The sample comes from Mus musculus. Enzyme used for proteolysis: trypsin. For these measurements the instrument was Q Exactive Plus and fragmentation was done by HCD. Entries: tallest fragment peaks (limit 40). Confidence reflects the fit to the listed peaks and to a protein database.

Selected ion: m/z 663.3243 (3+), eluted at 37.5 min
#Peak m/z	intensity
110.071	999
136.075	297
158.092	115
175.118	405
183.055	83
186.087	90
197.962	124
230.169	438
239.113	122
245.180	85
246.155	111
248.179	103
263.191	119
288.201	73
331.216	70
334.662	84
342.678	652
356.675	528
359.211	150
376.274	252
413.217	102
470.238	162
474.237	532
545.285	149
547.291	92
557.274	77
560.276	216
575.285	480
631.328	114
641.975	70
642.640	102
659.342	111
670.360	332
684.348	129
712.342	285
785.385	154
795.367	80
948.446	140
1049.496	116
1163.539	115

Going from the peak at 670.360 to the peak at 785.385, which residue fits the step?
Here the gap is 115.025, a match for aspartate (D) with its residue mass of 115.027.

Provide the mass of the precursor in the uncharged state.
1986.951 Da, calculated as (m/z − 1.00728) × 3.

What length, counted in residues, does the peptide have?
Residue count: 15.

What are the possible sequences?
[TMT6plex]-EDTHLNTYDGSHTLR
How sure: firm

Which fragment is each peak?
mz,ion
110.07,imm. H
474.24,b2
356.68,b4^2+
575.29,b3
230.17,cleaved tag
175.12,y1
670.36,y6
136.08,imm. Y
712.34,b4
470.24,b6^2+
785.39,y7
359.21,b1
948.45,y8
684.35,a4
239.11,internal-TH
1049.50,y9
158.09,y1-NH3
1163.54,y10
413.22,b5^2+
547.29,a3
557.27,b3-H2O
288.20,y2
331.22,a1

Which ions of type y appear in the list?
y1, y2, y6, y7, y8, y9 and y10.